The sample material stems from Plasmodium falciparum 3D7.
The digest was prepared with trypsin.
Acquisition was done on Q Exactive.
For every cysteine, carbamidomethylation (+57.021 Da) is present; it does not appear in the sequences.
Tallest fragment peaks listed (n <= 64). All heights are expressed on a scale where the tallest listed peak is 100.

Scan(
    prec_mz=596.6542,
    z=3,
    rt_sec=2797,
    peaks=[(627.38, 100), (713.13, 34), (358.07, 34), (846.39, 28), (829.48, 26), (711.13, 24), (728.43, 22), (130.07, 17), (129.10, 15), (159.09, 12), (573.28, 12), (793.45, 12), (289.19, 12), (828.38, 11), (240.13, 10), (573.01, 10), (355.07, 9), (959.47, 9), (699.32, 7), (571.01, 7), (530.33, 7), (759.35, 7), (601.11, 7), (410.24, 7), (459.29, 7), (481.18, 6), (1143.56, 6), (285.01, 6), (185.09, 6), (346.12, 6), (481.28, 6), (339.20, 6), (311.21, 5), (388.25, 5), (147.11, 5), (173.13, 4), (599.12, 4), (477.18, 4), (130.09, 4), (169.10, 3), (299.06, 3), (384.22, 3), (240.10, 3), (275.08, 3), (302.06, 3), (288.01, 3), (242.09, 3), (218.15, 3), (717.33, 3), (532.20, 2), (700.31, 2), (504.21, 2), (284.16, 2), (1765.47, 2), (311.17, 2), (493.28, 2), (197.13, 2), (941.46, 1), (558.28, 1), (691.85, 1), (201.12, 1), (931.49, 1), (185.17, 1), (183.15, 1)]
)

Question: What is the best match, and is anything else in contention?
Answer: KVCGGAWSLTTPAAVAAK
Estimated probability: 99%

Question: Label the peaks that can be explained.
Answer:
mz,ion
129.10,y1-H2O
130.09,y1-NH3
147.11,y1
159.09,immonium W
169.10,internal PA
201.12,y2-NH3
218.15,y2
240.13,internal PAA
275.08,internal CGG
289.19,y3
339.20,internal PAAV
346.12,internal CGGA
388.25,y4
410.24,internal PAAVA
459.29,y5
481.28,internal PAAVAA
530.33,y6
573.28,b6
627.38,y7
691.85,b14-H2O++
728.43,y8
759.35,b7
828.38,b8-H2O
829.48,y9
846.39,b8
941.46,b9-H2O
959.47,b9
1143.56,b11-H2O

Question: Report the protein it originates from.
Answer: Large ribosomal subunit protein eL43 (RPL37A, O96184), residues 63 to 80.

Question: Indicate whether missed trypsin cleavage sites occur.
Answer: Cleavage was missed after K1, for a total of 1.

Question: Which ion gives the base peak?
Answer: m/z 627.38 is due to y7, that is, the last 7 residues (PAAVAAK), charge 1+.

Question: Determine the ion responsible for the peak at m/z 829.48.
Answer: The ion y9 gives the peak at m/z 829.48; it corresponds to the last 9 residues (TTPAAVAAK), charge 1+.